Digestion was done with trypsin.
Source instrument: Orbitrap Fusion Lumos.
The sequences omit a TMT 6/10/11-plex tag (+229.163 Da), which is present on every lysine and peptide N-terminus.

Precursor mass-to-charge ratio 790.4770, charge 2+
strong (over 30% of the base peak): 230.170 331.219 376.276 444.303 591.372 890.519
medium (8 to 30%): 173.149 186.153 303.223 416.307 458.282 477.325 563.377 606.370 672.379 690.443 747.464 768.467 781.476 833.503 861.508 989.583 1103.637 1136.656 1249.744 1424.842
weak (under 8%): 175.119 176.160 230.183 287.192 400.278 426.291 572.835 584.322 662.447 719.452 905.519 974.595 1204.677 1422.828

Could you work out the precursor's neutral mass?
The expression (m/z − 1.00728) × 2 evaluates to 1578.939 Da.

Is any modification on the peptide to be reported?
No, none to report.

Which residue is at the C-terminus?
Lysine, i.e. K.

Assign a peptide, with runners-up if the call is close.
TLFVGNLETK 0.99

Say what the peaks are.
y_1 = 376.276, y_2 = 477.325, y_3 = 606.370, y_4 = 719.452, y_5 = 833.503, y_6 = 890.519, y_7 = 989.583, y_8 = 1136.656, y_9 = 1249.744, b_1 = 331.219, b_2 = 444.303, b_3 = 591.372, b_4 = 690.443, b_5 = 747.464, b_6 = 861.508, b_7 = 974.595, b_8 = 1103.637, b_9 = 1204.677, b_2-H2O = 426.291, a_1 = 303.223, a_2 = 416.307, a_3 = 563.377, a_4 = 662.447, precursor-H2O²⁺ = 781.476, tag ion = 230.170